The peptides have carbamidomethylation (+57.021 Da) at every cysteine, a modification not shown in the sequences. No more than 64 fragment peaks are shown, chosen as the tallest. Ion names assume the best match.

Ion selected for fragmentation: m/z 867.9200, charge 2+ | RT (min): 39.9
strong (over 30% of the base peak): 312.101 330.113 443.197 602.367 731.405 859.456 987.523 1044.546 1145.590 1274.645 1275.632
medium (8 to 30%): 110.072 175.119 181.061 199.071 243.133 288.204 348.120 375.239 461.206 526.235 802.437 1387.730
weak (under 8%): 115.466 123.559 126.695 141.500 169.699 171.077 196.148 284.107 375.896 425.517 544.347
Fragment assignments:
y1 +R	175.119
y2 +L	288.204
y3 +S	375.239
y6 +GGL	602.367
y7 +E	731.405
y8 +A	802.437
y9 +G	859.456
y10 +Q	987.523
y11 +G	1044.546
y12 +T	1145.590
y13 +E	1274.645
y14 +I	1387.730
b3 +(ac)-SSM	348.120
b4 +I	461.206
b2-18	199.071
b3-18	330.113
b4-18	443.197
IE internal	243.133
Call: (ac)-SSMIETGQGAEGGLSLR
Estimated confidence: very strong, 99%
Calculated monoisotopic mass: 1733.8254 Da
Bonds covered: 12 of 16
From protein: Regulator of G-protein signaling 3 (RGS3, P49796)
Species: Homo sapiens
Precursor neutral mass: 1733.825 Da
Order taken from the database: S1-M3, G12-L14

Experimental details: The sample derives from Homo sapiens. The peptides result from digestion with trypsin. Fragmentation = HCD.